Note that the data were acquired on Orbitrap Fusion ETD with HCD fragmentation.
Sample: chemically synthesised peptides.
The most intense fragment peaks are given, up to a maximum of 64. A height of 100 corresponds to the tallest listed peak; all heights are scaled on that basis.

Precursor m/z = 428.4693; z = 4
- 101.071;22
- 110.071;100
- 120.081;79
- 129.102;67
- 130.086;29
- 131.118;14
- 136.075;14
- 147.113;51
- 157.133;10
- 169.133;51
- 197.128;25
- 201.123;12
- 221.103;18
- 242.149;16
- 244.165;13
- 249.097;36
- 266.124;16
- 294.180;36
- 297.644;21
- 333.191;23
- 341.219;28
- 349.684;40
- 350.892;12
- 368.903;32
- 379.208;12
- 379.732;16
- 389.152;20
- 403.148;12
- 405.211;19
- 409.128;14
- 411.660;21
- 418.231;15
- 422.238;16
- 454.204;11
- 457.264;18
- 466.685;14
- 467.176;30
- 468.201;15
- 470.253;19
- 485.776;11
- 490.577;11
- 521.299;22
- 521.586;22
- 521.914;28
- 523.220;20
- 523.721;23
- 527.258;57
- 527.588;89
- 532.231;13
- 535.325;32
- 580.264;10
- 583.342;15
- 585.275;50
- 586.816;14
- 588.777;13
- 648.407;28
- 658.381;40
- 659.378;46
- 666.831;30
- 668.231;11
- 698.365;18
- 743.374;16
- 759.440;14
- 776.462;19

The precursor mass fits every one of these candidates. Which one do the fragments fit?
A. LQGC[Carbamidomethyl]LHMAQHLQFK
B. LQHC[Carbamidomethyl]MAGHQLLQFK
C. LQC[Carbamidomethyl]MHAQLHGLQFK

B fits best.

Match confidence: secure
Annotation: immonium H (110.071), immonium F (120.081), y1-H2O+ (129.102), y1+ (147.113), y2+ (294.180), y4+ (535.325), y11++ (666.831), y1-NH3+ (130.086), y5+ (648.407), b9-NH3++ (523.721), immonium Q (101.071), y9++ (521.299), b9-H2O++ (523.220), y3-NH3+ (405.211), y6+ (776.462), y7++ (457.264), y3+ (422.238), internal AGH (266.124), b2+ (242.149), b8++ (468.201), y10++ (586.816), y6-NH3+ (759.440), b9++ (532.231), b10++ (588.777), b3+ (379.208), y12+++ (490.577), y8++ (485.776), b10-NH3++ (580.264)